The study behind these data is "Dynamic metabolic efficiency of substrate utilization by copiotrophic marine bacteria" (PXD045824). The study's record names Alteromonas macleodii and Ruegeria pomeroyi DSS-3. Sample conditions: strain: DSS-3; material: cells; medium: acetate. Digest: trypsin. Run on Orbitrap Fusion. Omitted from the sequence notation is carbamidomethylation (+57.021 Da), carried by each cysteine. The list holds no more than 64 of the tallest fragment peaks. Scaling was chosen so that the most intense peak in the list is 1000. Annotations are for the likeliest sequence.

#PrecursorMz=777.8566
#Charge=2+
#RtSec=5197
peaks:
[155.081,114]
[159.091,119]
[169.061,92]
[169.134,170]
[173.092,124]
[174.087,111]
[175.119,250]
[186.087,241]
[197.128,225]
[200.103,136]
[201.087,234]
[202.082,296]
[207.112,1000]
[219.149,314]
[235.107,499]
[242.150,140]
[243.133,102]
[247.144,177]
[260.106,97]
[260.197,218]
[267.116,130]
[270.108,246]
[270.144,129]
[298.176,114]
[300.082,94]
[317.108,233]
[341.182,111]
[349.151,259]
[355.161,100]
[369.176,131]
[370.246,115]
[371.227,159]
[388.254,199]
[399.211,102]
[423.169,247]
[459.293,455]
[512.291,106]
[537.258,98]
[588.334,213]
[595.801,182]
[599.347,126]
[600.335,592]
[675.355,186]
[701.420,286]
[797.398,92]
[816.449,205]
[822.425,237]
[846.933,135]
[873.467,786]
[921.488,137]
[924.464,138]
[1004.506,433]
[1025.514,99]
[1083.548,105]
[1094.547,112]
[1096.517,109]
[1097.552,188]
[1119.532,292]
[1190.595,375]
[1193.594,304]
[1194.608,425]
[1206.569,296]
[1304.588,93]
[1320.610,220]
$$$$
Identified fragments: 260.20 [y2], 388.25 [y3], 459.29 [y4], 588.33 [y5], 701.42 [y6], 816.45 [y7], 873.47 [y8], 1004.51 [y9], 1119.53 [y10], 1206.57 [y11], 1320.61 [y12], 235.11 [b2], 349.15 [b3], 370.25 [y3-H2O], 371.23 [y3-NH3], 207.11 [a2], 317.11 [internal NSD]
Proposed sequence: YANSDMGDLEAQLK, 99%
Modified residues: none | Theoretical neutral mass: 1553.7032 Da | Cleavages seen: 11 of 13 | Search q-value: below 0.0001 | Protein: 2-amino-3-ketobutyrate coenzyme A ligase (kbl, Q5LN52) | Protein positions: 152-165 | Taxon: Ruegeria pomeroyi